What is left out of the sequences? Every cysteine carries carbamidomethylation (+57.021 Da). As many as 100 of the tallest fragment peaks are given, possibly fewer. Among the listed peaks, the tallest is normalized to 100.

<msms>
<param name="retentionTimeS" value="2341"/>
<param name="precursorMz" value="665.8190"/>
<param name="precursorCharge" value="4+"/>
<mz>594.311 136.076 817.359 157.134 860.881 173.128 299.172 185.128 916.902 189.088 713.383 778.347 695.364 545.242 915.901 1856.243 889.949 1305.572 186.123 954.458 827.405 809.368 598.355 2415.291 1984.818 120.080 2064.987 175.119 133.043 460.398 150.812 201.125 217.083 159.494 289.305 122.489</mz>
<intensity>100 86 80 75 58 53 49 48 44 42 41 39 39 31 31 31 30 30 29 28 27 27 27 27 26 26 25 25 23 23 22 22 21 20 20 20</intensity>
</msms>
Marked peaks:
mz,ion
175.12,y1 +R
594.31,y5
695.36,y6 +T
954.46,y8 +QM
817.36,y14^2
545.24,y14^3
860.88,y15^2 +S
185.13,b2 +AL
299.17,b3 +N
598.36,b6 +VTV
713.38,b7 +D
809.37,y7-NH3
915.90,y16-H2O^2
157.13,a2
173.13,internal-VT-CO
189.09,internal-TS
201.13,internal-VT
133.04,C(cam) immonium
136.08,Y immonium
Matches:
1) ALNVTVDVQSPACTSYQMTPQGHR, probability 0.90
Mods: only the fixed ones
Elemental formula: C111H178N34O38S2
Calculated mass: 2659.2483 Da
Precursor error: -0.5 ppm
Backbone bonds with an ion: 10 of 23
Protein: Inner centromere protein (INCENP, Q9NQS7)
Precursor neutral mass: 2659.247 Da
Order taken from the database: A1-L2, V4-V6, V8-Q9, P11-Y16, Q17-M18, P20-H23

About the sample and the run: This one is from Homo sapiens. Conditions of this sample: material: cell lysate affinity pull-down. Proteolysis: trypsin. The peptide ions were fragmented by HCD; the mass spectrometer was Q Exactive Plus.